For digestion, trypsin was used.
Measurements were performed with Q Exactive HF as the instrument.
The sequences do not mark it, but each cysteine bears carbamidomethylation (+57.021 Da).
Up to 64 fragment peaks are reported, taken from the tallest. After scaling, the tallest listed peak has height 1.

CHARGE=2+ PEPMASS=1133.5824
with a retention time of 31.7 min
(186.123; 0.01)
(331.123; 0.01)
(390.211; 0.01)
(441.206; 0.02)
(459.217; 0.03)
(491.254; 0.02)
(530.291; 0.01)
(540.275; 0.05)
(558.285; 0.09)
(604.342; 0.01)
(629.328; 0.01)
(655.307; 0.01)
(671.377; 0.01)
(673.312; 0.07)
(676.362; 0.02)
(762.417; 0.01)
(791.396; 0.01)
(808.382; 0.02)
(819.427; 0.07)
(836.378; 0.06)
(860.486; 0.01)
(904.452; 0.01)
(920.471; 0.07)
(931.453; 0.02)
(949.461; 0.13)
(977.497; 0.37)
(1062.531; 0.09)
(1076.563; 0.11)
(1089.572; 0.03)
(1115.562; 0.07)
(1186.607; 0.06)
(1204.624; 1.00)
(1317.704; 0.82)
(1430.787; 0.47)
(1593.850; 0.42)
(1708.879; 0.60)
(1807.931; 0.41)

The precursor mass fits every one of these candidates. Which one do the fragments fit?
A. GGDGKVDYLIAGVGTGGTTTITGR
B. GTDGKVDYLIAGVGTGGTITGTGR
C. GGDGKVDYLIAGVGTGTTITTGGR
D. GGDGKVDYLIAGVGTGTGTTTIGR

The peptide is GTDGKVDYLIAGVGTGGTITGTGR (B).

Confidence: 0.99
Peak annotations:
186.123,int GK
331.123,b4
390.211,y4
441.206,b5-H2O
459.217,b5
491.254,y5
530.291,a6
540.275,b6-H2O
558.285,b6
604.342,y6
655.307,b7-H2O
673.312,b7
808.382,a8
819.427,y9
836.378,b8
920.471,y10
931.453,b9-H2O
949.461,b9
977.497,y11
1062.531,b10
1076.563,y12
1115.562,b11-H2O
1186.607,y14-H2O
1204.624,y14
1317.704,y15
1430.787,y16
1593.850,y17
1708.879,y18
1807.931,y19